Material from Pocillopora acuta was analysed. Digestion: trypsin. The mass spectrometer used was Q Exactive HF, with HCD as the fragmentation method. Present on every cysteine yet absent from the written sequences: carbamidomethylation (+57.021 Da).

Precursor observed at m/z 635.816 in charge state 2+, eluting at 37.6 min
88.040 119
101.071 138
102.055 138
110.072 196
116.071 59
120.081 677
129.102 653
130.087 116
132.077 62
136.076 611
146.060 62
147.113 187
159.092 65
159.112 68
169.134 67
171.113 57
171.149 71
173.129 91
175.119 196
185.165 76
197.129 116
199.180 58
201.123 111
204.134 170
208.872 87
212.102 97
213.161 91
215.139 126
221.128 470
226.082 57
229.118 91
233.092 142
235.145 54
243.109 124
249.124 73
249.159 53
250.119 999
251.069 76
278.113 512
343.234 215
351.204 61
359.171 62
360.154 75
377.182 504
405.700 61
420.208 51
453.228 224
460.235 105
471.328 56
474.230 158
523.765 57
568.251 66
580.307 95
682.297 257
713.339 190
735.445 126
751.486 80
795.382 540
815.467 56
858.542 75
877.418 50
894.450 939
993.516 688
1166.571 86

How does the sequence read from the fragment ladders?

A neutral mass of 1269.617 Da follows from the precursor at m/z 635.816 with charge 2+.

Reading the y ions from the C-terminus, with water plus a proton (19.018) as the start:
y1 175.119: +156.101 = R
y3 453.228: +278.109 = tentatively D + Y, or F + M, order unknown
y4 568.251: +115.023 = D
y5 682.297: +114.046 = N
y6 795.382: +113.085 = L/I
y7 894.450: +99.068 = V
y8 993.516: +99.066 = V
MH+ - last y ion: 277.11 = tentatively N + Y, order unknown

Series: b; read from: N-terminus; start: a proton (1.007):
b2 278.113: +277.106 = tentatively N + Y, order unknown
b3 377.182: +99.069 = V

Sequence with mass gaps: [gap 277.106]VVLND[gap 278.109]R. Each L may be isoleucine.

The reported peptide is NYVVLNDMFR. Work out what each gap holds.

The gap of 277.106 is NY, calculated 277.106.
The gap of 278.109 is MF, calculated 278.109.
The whole peptide comes to 1269.618 Da, against 1269.617 measured.

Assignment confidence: very high, 99%
Annotation: {"88.040": "imm(D)", "120.081": "imm(F)", "136.076": "imm(Y)", "175.119": "y1", "185.165": "int. VL-28", "213.161": "int. VL", "250.119": "a2", "278.113": "b2", "359.171": "b3-18", "360.154": "b3-17", "377.182": "b3", "453.228": "y3", "568.251": "y4", "682.297": "y5", "795.382": "y6", "877.418": "y7-17", "894.450": "y7", "993.516": "y8"}